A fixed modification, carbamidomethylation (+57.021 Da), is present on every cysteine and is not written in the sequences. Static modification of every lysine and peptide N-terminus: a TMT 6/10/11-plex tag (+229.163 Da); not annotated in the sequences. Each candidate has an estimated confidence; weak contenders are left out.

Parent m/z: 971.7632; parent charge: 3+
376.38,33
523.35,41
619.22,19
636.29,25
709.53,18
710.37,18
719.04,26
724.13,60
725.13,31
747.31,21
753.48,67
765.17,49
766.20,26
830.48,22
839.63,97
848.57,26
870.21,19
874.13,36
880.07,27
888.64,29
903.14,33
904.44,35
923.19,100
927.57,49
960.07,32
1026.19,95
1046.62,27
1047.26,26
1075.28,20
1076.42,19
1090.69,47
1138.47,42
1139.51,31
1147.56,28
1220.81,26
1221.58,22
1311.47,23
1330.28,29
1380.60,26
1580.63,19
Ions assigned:
376.38: y1
523.35: y2
619.22: y3-NH3 or b8++
636.29: y3
719.04: b10++
724.13: b4
725.13: b4 isotope
747.31: y4-H2O or y11-H3PO4++
753.48: b11-H3PO4++
765.17: y4
766.20: y4 isotope
830.48: y12-H2O++ or b12++
839.63: y12++ or b13-H3PO4++
870.21: y13-H3PO4++
880.07: y5 or b13-NH3++
888.64: b13++
1026.19: b16-H3PO4++
1046.62: y16-H3PO4++
1075.28: b16++
1090.69: b17-H3PO4++
1138.47: y7
1220.81: b19-H3PO4++
Putative IDs:
- HNQDSQHCSLS[Phospho]GDEEDELFK - 0.55
- HNQDSQHCS[Phospho]LSGDEEDELFK - 0.30
- HNQDS[Phospho]QHCSLSGDEEDELFK - 0.15
From protein: FK506-binding protein 15 (Fkbp15, Q6P9Q6); Taxon: Mus musculus; Observed mass: 2912.268 Da

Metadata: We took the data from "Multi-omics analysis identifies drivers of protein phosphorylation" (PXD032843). Origin (species): Mus musculus. Sample conditions: strain: Collaborative Cross strains (mixed in multiplex); material: liver; treatment: fasted 6 hours; extract: Fe-NTA phosphopeptide enrichment; multiplexed samples: male and female mice of 58 Collaborative Cross strains plus pooled reference. Enzymatic digestion was performed using trypsin. Fragmentation by CID. Fragment tolerance: 0.5 m/z.